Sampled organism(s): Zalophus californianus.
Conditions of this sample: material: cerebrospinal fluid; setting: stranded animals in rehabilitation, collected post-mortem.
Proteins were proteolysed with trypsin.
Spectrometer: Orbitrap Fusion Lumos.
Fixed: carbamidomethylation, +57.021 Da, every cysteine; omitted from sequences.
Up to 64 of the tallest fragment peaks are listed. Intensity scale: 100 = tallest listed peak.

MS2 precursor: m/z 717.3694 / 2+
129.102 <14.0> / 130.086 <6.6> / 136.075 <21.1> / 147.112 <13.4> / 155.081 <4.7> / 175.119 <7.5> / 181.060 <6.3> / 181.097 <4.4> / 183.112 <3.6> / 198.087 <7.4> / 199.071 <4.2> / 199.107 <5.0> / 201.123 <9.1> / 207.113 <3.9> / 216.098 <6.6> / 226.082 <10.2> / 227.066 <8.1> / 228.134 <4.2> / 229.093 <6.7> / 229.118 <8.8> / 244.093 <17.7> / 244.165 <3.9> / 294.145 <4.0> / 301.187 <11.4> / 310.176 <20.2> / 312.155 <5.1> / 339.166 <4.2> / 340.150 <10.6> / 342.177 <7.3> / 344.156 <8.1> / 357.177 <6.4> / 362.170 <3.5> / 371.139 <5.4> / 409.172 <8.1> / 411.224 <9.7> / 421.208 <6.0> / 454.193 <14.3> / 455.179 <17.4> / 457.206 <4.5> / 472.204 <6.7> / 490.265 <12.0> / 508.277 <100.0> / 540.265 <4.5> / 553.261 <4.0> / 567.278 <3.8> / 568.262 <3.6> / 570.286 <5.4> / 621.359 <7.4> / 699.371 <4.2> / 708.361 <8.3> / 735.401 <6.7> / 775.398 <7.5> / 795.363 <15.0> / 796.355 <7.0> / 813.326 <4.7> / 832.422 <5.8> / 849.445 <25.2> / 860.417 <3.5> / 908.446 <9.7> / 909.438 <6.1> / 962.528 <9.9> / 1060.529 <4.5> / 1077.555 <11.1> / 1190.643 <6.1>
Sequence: QDLDINNIPTYK
P(correct): 99%
Other candidates: nothing close
PTMs: none | Chemical formula: C63H100N16O22 | Error: +3.1 ppm | Backbone bonds with an ion: 10 of 11 | Protein's organism: Zalophus californianus | Observed mass: 1432.724 Da | Residues the ladder does not order: Q1-D2
Fragment assignments:
508.277,y4+
849.445,y7+
136.075,Imm-Y
310.176,y2+
244.093,b2+
455.179,b4-NH3+
795.363,b7-H2O+
454.193,b4-H2O+
129.102,y1-H2O+
147.112,y1+
490.265,y4-H2O+
1077.555,y9+
340.150,b3-NH3+
226.082,b2-H2O+
962.528,y8+
908.446,b8-H2O+
411.224,y3+
201.123,DL-CO internal
229.118,DL internal
708.361,prec-H2O++
227.066,b2-NH3+
621.359,y5+
342.177,INN internal
735.401,y6+
472.204,b4+
229.093,NN internal
130.086,y1-NH3+
216.098,a2+
357.177,b3+
1190.643,y10+
909.438,b8-NH3+
832.422,y7-NH3+
199.107,PT internal
1060.529,y9-NH3+
457.206,DINN internal
181.097,PT-H2O internal
228.134,IN internal
339.166,b3-H2O+
567.278,b5-H2O+
568.262,b5-NH3+
362.170,PTY internal